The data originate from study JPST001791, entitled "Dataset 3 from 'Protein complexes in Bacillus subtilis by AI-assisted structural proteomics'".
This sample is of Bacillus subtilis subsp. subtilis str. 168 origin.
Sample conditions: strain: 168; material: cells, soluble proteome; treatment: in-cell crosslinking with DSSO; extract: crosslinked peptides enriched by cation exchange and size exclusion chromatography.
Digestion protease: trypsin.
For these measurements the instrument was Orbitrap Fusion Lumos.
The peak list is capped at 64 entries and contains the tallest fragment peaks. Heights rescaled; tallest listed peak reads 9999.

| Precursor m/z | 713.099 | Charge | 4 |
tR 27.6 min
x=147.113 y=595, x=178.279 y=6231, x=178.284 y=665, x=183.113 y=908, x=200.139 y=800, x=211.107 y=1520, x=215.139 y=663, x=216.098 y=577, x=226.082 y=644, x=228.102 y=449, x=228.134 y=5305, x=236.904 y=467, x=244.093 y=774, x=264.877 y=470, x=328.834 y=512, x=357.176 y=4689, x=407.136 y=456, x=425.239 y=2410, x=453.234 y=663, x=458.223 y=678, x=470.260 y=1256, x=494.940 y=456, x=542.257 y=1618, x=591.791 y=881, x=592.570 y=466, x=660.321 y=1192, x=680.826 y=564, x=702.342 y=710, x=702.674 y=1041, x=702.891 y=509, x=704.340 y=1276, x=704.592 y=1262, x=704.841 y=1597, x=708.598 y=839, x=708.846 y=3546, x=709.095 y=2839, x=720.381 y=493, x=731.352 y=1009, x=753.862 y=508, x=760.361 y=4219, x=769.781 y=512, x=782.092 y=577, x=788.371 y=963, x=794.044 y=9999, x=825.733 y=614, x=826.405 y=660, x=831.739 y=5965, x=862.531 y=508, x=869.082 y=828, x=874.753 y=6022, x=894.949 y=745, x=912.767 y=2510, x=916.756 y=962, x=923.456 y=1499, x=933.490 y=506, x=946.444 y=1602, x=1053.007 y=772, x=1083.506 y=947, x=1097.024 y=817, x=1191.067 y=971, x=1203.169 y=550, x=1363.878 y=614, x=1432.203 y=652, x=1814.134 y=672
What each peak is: {"y1 +K": 147.113, "y6": 660.321, "y9 +ANT": 946.444, "y10 +H": 1083.506, "y10 2+": 542.257, "y11 2+ +V": 591.791, "y16 2+": 894.949, "y17 2+ +G": 923.456, "y19 2+ +MQ": 1053.007, "y19 3+": 702.342, "y20 3+ +S": 731.352, "y21 3+ +S": 760.361, "y22 3+ +T": 794.044, "y23 3+ +L": 831.739, "y24 3+ +E": 874.753, "y25 3+ +N": 912.767, "b2 +LN": 228.134, "b3 +E": 357.176, "b4 +L": 470.260, "b2-NH3": 211.107, "b4-NH3": 453.234, "b13-H2O 2+": 704.340, "a2": 200.139, "precursor-H2O 4+": 708.598, "precursor-NH3 4+": 708.846, "LT internal": 215.139, "NT internal": 216.098, "NE-H2O internal": 226.082, "NE internal": 244.093, "NELT internal": 458.223, "y19 3+ iso1": 702.674, "b13-H2O 2+ iso1": 704.841, "precursor-NH3 4+ iso1": 709.095}
Sequence: LNELTSSMQGHQVEIVHANTPEESAK
How sure: 99%
Modifications: none
Theoretical neutral mass: 2848.3661 Da
Share of listed intensity explained: 72%
Bond coverage: 14 of 25
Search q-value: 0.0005
Source protein: Probable phosphate butyryltransferase (yqiS, P54530)
Position in protein: 52-77